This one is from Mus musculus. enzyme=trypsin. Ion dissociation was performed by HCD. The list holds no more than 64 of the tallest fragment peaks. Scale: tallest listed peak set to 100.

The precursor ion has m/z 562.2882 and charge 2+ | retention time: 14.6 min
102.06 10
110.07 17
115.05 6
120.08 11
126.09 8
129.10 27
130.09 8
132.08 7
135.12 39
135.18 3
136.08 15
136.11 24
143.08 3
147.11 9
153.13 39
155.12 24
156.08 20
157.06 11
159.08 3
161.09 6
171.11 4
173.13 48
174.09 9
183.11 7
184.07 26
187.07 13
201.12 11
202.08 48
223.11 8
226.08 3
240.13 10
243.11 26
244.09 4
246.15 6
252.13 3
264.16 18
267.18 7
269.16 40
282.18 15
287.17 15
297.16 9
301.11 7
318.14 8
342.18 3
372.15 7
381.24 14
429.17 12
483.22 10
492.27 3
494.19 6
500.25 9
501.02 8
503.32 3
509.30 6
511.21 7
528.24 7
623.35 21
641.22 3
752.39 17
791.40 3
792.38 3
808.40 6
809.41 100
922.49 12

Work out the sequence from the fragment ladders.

The precursor has m/z 562.2882 and charge 2+, which gives a neutral mass of 1122.562 Da.

Start at 19.018 (water plus a proton) and follow the y series from the C-terminus:
y1 153.13: +134.11 = K(+6.02)
y2 282.18: +129.05 = E
y3 381.24: +99.06 = V
y4 509.30: +128.06 = Q
y5 623.35: +114.05 = N
y6 752.39: +129.04 = E
y7 809.41: +57.02 = G
y8 922.49: +113.08 = L/I
From the last y ion to the whole peptide (MH+): 201.08 = possibly N + S

Start at 1.007 (a proton) and follow the b series from the N-terminus:
b? 115.05: +114.04 = a gap consistent with N, or G + G
b? 202.08: +87.03 = S

So far the sequence reads (114.04 Da)SLGENQVEK(+6.02), with masses in place of the unread parts. L is written for L/I.

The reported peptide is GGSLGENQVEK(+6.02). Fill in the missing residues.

114.04: GG, 114.043 by calculation
Peptide mass: 1122.561 Da (calculated).

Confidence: 99%
Fragment assignments:
- immonium E, 102.06
- b2, 115.05
- y1-H2O, 135.12
- y1-NH3, 136.11
- y1, 153.13
- internal GE-CO, 159.08
- internal LG, 171.11
- internal SL-CO, 173.13
- a3, 174.09
- internal SL-H2O, 183.11
- b3-H2O, 184.07
- internal GE, 187.07
- internal SL, 201.12
- b3, 202.08
- internal EN-H2O, 226.08
- internal NQ, 243.11
- internal EN, 244.09
- y2-H2O, 264.16
- y2, 282.18
- b4-H2O, 297.16
- internal GEN, 301.11
- internal NQV, 342.18
- internal ENQ, 372.15
- y3, 381.24
- internal GENQ, 429.17
- b6-H2O, 483.22
- y4-NH3, 492.27
- y4, 509.30
- y5, 623.35
- y6, 752.39
- y7-H2O, 791.40
- y7-NH3, 792.38
- y7, 809.41
- y8, 922.49